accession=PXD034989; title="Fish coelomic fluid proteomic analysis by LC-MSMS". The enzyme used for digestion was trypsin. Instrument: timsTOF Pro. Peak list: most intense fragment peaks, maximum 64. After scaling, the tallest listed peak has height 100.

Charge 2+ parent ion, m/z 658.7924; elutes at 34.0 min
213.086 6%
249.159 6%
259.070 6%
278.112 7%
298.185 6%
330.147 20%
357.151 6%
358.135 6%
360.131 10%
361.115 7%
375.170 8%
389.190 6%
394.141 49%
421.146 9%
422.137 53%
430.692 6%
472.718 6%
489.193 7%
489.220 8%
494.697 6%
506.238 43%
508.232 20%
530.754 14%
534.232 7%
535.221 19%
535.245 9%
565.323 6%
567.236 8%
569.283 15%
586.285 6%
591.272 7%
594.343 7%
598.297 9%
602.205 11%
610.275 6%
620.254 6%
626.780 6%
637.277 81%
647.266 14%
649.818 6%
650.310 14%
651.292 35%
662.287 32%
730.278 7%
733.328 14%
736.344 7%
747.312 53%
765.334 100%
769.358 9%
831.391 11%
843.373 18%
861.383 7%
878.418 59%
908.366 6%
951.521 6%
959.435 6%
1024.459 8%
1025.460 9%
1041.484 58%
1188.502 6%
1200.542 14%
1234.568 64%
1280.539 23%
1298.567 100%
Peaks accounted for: y6 at 765.334, y5 at 637.277, y7 at 878.418, y8 at 1041.484, b3-NH3 at 422.137, y4 at 506.238, b4-NH3 at 535.221, int MNN at 360.131, y8-NH3 isotope at 1025.460, y8-NH3 at 1024.459, y3-NH3 at 375.170, b4-H2O at 534.232, y7-NH3 at 861.383, b7-NH3 at 908.366, y5-NH3 at 620.254
Matches:
1. QM(+15.99)YLQMNNMK, 99%
Chemical formula: C54H89N15O17S3; Intensity explained: 39%; Bonds covered: 5 of 9